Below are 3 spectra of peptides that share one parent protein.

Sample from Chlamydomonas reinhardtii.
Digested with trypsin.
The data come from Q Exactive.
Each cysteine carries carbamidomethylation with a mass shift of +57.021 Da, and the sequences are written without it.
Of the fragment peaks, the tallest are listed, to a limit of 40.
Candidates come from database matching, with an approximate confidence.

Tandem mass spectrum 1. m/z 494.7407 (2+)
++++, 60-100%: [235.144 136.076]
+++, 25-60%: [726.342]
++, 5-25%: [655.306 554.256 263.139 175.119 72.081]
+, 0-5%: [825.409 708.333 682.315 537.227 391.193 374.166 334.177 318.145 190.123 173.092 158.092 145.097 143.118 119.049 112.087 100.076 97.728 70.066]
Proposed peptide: YVATYTDR
Certainty: secure
Marked peaks:
- Imm-V, 72.081
- Imm-R-NH3, 112.087
- Imm-Y, 136.076
- int(AT-CO), 145.097
- y1-NH3, 158.092
- int(AT), 173.092
- y1, 175.119
- a2, 235.144
- b2, 263.139
- b3, 334.177
- y3-NH3, 374.166
- y3, 391.193
- y4-NH3, 537.227
- y4, 554.256
- y5, 655.306
- y6-H2O, 708.333
- y6, 726.342
- y7, 825.409

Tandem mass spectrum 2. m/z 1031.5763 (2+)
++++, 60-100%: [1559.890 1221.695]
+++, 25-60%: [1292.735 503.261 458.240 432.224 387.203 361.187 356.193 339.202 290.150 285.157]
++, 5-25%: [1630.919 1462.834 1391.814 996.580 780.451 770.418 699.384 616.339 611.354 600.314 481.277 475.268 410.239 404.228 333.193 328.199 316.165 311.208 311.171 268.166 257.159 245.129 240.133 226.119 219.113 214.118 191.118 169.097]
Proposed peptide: AFAAAAPAVAPQPALVGELAAR
Certainty: secure
Marked peaks:
- int(AP), 169.097
- a2, 191.118
- int(AAA), 214.118
- b2, 219.113
- int(PQ), 226.119
- int(AAP), 240.133
- int(PAV), 268.166
- int(AAAA), 285.157
- b3, 290.150
- int(AAAP), 311.171
- a4, 333.193
- int(APAV), 339.202
- b4, 361.187
- a5, 404.228
- int(QPAL), 410.239
- b5, 432.224
- a6, 475.268
- b6, 503.261
- b7, 600.314
- y12²⁺, 611.354
- y6, 616.339
- b9, 770.418
- y16²⁺, 780.451
- y10, 996.580
- y12, 1221.695
- y13, 1292.735
- y14, 1391.814
- y15, 1462.834
- y16, 1559.890
- y17, 1630.919

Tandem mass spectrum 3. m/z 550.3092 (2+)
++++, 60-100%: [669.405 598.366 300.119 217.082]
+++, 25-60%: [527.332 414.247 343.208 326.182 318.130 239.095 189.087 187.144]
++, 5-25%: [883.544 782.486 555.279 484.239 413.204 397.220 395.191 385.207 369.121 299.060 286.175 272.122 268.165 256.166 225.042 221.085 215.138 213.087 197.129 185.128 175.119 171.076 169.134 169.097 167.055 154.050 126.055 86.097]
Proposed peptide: SETLAALAPAR
Certainty: secure
Marked peaks:
- Imm-L/I, 86.097
- int(AP), 169.097
- y1, 175.119
- int(LA), 185.128
- int(TL-CO), 187.144
- a2, 189.087
- int(TL-H2O), 197.129
- int(TL), 215.138
- b2, 217.082
- int(LAA), 256.166
- int(TLA-H2O), 268.165
- int(TLA), 286.175
- b3-H2O, 300.119
- b3, 318.130
- y3-NH3, 326.182
- y3, 343.208
- y4-NH3, 397.220
- b4-H2O, 413.204
- y4, 414.247
- b5-H2O, 484.239
- y5, 527.332
- b6-H2O, 555.279
- y6, 598.366
- y7, 669.405
- y8, 782.486
- y9, 883.544

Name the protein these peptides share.
Uncharacterized protein (CHLRE_03g179901v5, A0A2K3DXQ3).

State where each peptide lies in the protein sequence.
YVATYTDR (120-127), SETLAALAPAR (266-276), AFAAAAPAVAPQPALVGELAAR (471-492).

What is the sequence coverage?
41 of 530 residues; coverage 8%.